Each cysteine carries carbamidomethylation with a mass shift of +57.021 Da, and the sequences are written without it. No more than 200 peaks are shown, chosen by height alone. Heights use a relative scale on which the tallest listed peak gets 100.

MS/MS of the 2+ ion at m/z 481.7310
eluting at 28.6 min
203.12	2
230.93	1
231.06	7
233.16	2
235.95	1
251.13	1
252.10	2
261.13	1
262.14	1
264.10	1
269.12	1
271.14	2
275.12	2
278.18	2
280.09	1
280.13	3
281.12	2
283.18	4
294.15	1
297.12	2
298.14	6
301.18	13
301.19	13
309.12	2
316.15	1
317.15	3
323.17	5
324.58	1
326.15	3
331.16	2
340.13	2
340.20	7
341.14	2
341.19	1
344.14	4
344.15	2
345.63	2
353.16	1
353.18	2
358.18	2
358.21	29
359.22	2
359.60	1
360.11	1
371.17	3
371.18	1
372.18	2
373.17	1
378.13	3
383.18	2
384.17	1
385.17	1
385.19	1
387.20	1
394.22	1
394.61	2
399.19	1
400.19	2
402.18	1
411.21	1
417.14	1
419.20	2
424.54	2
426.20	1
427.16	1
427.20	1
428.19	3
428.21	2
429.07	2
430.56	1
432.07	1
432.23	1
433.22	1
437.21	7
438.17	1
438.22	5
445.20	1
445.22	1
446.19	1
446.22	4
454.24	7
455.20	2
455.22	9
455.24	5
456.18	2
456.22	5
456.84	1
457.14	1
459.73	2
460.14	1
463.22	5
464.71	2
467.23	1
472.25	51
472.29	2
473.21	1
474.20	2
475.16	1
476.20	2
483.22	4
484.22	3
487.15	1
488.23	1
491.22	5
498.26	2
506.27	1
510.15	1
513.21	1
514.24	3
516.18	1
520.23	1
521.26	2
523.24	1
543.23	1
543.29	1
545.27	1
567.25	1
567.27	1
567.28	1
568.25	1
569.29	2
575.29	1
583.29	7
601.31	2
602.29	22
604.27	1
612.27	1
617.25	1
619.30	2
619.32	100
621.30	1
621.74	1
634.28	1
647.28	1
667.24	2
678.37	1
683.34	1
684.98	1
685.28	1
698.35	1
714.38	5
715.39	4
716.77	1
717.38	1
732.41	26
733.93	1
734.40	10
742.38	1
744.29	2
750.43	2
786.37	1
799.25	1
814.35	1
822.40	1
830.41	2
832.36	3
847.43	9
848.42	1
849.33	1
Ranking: {"N(deam)DIFNGPGK": "99%"}
Molecular formula: C42H63N11O15
Theoretical neutral mass: 961.4505 Da
Explained intensity: 52%
Cleavages seen: 6 of 8
From protein: TonB-dependent receptor (CCNA_00210, A0A0H3C4Q2)
Species: Caulobacter vibrioides
Observed mass: 961.447 Da
Order not fixed by the main ion series: P7-K9
Assignments:
231.06	b(2)
283.18	y(3)-H2O
301.19	y(3)
316.15	a(3)
326.15	int(NGPG)
341.19	y(4)-NH3
344.15	b(3)
358.21	y(4)
432.23	int(IFNG)
455.22	y(5)-NH3
463.22	a(4)
472.25	y(5)
473.21	parent-NH3++
474.20	b(4)-NH3
491.22	b(4)
602.29	y(6)-NH3
619.32	y(6)
732.41	y(7)
830.41	y(8)-NH3
847.43	y(8)

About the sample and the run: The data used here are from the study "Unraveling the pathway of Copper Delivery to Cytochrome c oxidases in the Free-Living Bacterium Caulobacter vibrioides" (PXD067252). Source species: Caulobacter vibrioides NA1000. The sample: strain: NA1000; material: whole cells. The protein sample was treated with trypsin for digestion. Instrument used: timsTOF Pro.